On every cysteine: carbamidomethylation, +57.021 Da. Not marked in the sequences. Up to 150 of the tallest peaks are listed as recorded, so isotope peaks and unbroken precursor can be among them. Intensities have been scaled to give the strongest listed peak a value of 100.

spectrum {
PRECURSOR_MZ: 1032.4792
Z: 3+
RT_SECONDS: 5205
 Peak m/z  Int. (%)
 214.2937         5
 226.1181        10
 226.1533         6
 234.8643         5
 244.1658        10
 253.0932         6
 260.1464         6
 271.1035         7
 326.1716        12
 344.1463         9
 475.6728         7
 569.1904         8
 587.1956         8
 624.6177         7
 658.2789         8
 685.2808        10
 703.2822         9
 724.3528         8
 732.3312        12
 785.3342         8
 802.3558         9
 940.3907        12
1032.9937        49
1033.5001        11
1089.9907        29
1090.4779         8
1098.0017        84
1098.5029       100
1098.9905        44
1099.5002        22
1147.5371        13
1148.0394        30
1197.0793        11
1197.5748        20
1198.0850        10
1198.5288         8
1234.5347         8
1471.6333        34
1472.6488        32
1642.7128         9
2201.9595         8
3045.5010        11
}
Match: NSSADEVVVPLDNLGNPNCDGHQQGYAPK [0.60] or something else [0.40]
Measured neutral mass: 3094.416 Da
Peak identities: 1098.5029 is y20++ M+1, 1098.0017 is y20++, 1471.6333 is y13, 1472.6488 is y13 M+1, 1148.0394 is y21++ M+1, 1197.5748 is y22++ M+1, 1147.5371 is y21++, 326.1716 is int. PLD, 1197.0793 is y22++, 1198.0850 is y22++ M+2, 685.2808 is b7-H2O, 244.1658 is y2, 703.2822 is b7, 1642.7128 is y15, 344.1463 is int. DEV, 802.3558 is b8, 785.3342 is b8-NH3, 587.1956 is b6-NH3, 271.1035 is b3-H2O, 226.1533 is y2-H2O

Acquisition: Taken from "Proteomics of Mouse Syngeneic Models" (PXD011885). The sample under study is from Mus musculus. Sample conditions: strain: 4T1; tumor type: breast cancer; extract: membrane-enriched fraction. The protein sample was treated with trypsin for digestion. Peptides were fragmented with HCD and the spectra were recorded on Q Exactive.